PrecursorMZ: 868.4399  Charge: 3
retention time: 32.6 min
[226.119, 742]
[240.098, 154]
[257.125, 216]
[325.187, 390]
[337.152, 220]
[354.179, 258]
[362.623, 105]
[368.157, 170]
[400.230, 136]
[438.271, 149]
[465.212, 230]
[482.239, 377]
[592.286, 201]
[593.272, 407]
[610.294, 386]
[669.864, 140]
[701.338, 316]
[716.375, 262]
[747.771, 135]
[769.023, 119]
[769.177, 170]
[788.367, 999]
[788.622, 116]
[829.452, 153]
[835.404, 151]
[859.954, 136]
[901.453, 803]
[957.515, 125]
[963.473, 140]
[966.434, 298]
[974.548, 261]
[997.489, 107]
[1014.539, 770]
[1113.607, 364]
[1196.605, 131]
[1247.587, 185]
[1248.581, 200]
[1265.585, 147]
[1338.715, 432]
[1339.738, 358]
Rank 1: QPQQQPQQQSSPQVIISNNNSPR
Assignment confidence: 0.98
Also possible: nothing close
Elemental formula: C107H175N37O39; Bond coverage: 12 of 22; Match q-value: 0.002; Protein match: PH domain-containing protein DDB_G0275795 (DDB_G0275795, Q1ZXL0); Protein's organism: Dictyostelium discoideum; Termini: one end was not made by the enzyme
Matched peaks: y6 (701.338) | y7 (788.367) | y8 (901.453) | y9 (1014.539) | y10 (1113.607) | y12 (1338.715) | y12 2+ (669.864) | b2 (226.119) | b3 (354.179) | b4 (482.239) | b5 (610.294) | b7 (835.404) | b8 (963.473) | b11 (1265.585) | b3-NH3 (337.152) | b4-NH3 (465.212) | b5-H2O (592.286) | b5-NH3 (593.272) | b11-H2O (1247.587) | b11-NH3 (1248.581) | QQ internal (257.125) | PQV internal (325.187) | PQVI internal (438.271)

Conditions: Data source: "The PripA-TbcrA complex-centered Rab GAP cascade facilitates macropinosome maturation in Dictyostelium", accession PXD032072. Sample organism: Dictyostelium discoideum. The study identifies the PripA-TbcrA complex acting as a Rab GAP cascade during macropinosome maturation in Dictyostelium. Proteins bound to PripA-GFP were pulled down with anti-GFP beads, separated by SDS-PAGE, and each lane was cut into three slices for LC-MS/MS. The protein sample was treated with trypsin for digestion. The peptide ions were fragmented by HCD; the mass spectrometer was Q Exactive.